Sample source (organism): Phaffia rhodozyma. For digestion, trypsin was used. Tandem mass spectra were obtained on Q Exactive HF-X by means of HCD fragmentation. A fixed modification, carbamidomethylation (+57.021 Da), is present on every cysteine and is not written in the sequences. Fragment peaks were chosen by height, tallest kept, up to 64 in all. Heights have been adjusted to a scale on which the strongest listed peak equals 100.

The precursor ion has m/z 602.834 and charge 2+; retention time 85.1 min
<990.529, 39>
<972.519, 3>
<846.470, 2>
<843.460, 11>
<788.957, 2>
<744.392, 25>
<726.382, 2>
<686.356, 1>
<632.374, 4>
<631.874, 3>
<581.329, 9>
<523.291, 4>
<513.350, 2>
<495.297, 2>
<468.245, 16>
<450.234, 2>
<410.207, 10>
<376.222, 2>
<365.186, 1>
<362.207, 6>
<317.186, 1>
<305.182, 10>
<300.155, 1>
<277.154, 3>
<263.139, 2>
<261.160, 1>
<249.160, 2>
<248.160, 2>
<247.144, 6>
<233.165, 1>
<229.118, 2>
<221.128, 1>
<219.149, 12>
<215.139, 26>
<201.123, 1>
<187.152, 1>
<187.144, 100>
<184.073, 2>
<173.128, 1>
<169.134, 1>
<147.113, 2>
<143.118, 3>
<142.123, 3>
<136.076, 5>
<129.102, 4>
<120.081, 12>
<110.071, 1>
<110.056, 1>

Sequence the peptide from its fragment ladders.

In neutral form, the 2+ precursor at m/z 602.834 has a mass of 1203.653 Da.

y series, reading in from the C-terminus, initial value water plus a proton (19.018):
y1 147.113: +128.095 = K
y2 248.160: +101.047 = T
y3 305.182: +57.022 = G
y4 468.245: +163.063 = Y
y5 581.329: +113.084 = L/I
y6 744.392: +163.063 = Y
y7 843.460: +99.068 = V
y8 990.529: +147.069 = F
Step from the last y ion to MH+: 214.13 = a gap (could be L/I + T, in either order)

b series | from N-terminus | start H+ (1.007):
b2 215.139: +214.132 = a gap (could be L/I + T, in either order)
b3 362.207: +147.068 = F

These singly charged ions give only part of the sequence: [gap 214.132]FVYLYGTK. Mass does not tell L from I, so L stands for either.

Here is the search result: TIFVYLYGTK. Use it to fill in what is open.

TI accounts for the 214.132 gap (calc. 214.132).
The whole peptide comes to 1203.654 Da, against 1203.653 measured.

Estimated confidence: 99%
Identified fragments: 147.113 y1 +K | 248.160 y2 +T | 305.182 y3 +G | 468.245 y4 +Y | 581.329 y5 +L | 744.392 y6 +Y | 843.460 y7 +V | 990.529 y8 +F | 215.139 b2 +TI | 362.207 b3 +F | 129.102 y1-H2O | 450.234 y4-H2O | 726.382 y6-H2O | 972.519 y8-H2O | 187.144 a2 | 219.149 int FV-CO | 233.165 int IF-CO | 247.144 int FV | 249.160 int YL-CO | 261.160 int IF | 263.139 int VY | 277.154 int YL | 376.222 int VYL | 410.207 int FVY | 523.291 int IFVY | 120.081 imm(F) | 136.076 imm(Y)